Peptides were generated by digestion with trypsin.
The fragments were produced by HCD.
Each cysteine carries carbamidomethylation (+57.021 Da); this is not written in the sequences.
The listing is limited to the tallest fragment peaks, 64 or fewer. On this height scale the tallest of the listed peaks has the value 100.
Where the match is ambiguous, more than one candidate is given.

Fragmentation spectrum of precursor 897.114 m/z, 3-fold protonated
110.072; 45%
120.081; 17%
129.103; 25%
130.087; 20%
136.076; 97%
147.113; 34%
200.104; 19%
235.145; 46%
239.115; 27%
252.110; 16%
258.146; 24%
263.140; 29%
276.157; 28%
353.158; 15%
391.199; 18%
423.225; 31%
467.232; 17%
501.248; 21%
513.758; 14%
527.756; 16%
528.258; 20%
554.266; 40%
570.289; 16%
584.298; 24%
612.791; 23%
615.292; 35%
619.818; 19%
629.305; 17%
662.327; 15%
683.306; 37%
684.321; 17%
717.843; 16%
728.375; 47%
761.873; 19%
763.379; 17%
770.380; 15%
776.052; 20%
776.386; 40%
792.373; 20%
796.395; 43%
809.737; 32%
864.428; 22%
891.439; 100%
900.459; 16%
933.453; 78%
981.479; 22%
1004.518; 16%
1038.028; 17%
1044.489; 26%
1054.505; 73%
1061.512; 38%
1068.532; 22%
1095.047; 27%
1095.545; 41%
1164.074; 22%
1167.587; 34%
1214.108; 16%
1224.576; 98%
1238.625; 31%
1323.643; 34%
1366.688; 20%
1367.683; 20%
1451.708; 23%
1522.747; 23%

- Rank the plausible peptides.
  VYTHNLYYLAQVYQHLEMFEK [0.99]

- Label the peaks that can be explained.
  147.113 y_1, 276.157 y_2, 423.225 y_3, 554.266 y_4, 683.306 y_5, 796.395 y_6, 933.453 y_7, 467.232 y_7(2+), 1061.512 y_8, 1224.576 y_9, 612.791 y_9(2+), 1323.643 y_10, 662.327 y_10(2+), 1451.708 y_11, 1522.747 y_12, 761.873 y_12(2+), 981.479 y_15(2+), 1038.028 y_16(2+), 1095.047 y_17(2+), 776.052 y_18(3+), 1214.108 y_19(2+), 809.737 y_19(3+), 263.140 b_2, 501.248 b_4, 615.292 b_5, 728.375 b_6, 891.439 b_7, 1054.505 b_8, 527.756 b_8(2+), 1167.587 b_9, 584.298 b_9(2+), 1238.625 b_10, 619.818 b_10(2+), 1366.688 b_11, 1068.532 b_17(2+), 129.103 y_1-18, 130.087 y_1-17, 258.146 y_2-18, 1044.489 y_8-17, 717.843 y_11-17(2+), 235.145 a_2, 200.104 AQ internal, 239.115 TH internal, 252.110 HN internal, 353.158 THN internal, 391.199 NLY internal, 528.258 HNLY internal, 110.072 H immonium, 120.081 F immonium, 136.076 Y immonium, 776.386 y_18(3+) M+1, 1095.545 y_17(2+) M+1, 1367.683 b_11 M+1